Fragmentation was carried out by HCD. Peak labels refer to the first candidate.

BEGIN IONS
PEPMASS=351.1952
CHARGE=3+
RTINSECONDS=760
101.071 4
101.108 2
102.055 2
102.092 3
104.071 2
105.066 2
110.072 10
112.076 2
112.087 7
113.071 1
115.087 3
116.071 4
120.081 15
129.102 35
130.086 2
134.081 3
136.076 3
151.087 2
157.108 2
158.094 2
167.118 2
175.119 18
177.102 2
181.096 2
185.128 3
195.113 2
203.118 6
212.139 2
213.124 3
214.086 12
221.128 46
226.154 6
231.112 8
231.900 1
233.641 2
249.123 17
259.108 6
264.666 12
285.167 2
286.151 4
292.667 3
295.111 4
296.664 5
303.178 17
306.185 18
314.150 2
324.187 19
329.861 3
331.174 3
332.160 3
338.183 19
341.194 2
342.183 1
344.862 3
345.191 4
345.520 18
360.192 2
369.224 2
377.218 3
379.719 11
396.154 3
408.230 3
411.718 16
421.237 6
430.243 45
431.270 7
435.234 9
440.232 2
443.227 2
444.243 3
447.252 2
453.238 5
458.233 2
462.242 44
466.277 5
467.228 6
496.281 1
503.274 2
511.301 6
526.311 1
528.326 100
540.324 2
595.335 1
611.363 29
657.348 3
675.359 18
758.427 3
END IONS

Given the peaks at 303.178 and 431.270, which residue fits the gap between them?
Measured gap 128.092 versus residue mass 128.095: a match to lysine (K).

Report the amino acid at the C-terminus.
Arginine (R).

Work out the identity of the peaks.
175.119: y1 +R, 303.178: y2 +Q, 431.270: y3 +K, 528.326: y4 +P, 264.666: y4^2+, 675.359: y5 +M(ox), 338.183: y5^2+, 411.718: y6^2+ +F, 462.242: y7^2+ +T, 377.218: b3 +KTF, 157.108: y1-18, 158.094: y1-17, 285.167: y2-18, 286.151: y2-17, 511.301: y4-17, 611.363: y5-64, 306.185: y5-64^2+, 758.427: y6-64, 379.719: y6-64^2+, 430.243: y7-64^2+, 453.238: y7-18^2+, 212.139: b2-18, 213.124: b2-17, 360.192: b3-17, 101.108: a1, 329.861: precursor-64^3+, 345.191: precursor-18^3+, 345.520: precursor-17^3+, 221.128: int. TF-28, 226.154: int. PK, 231.112: int. TF-18, 249.123: int. TF, 295.111: int. FM(ox), 101.071: Q immonium, 112.087: R-17 immonium, 120.081: F immonium

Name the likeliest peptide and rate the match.
KTFM(ox)PKQR (99%)